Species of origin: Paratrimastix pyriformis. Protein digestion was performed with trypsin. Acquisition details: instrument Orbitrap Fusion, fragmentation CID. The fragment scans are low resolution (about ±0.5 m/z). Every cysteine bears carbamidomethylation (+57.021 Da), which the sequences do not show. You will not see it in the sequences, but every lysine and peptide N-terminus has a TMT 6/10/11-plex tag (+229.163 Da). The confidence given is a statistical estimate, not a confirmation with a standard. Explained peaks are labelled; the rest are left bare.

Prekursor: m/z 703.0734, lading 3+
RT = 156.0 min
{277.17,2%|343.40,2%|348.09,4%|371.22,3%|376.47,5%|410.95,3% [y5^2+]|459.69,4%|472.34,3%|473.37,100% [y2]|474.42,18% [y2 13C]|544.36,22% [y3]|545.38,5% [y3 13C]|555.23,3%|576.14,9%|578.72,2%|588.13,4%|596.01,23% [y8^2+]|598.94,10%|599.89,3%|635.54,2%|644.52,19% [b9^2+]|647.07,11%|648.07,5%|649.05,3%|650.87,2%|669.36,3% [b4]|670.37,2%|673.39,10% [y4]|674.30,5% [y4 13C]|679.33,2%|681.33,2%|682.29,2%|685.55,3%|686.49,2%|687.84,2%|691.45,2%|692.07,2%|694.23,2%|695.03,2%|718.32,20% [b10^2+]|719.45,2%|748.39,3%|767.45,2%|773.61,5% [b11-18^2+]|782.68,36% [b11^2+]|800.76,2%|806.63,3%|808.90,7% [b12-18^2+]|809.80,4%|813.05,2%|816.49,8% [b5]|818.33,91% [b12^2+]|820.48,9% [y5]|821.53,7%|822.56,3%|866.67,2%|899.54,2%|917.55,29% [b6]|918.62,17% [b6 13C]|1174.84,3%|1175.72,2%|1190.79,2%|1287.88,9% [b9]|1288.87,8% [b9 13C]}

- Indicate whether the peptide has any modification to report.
  No, there is none to report.

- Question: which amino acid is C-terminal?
  Lysine, K.

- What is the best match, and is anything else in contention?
  * LVLNFTPCIFEAPK [almost certain]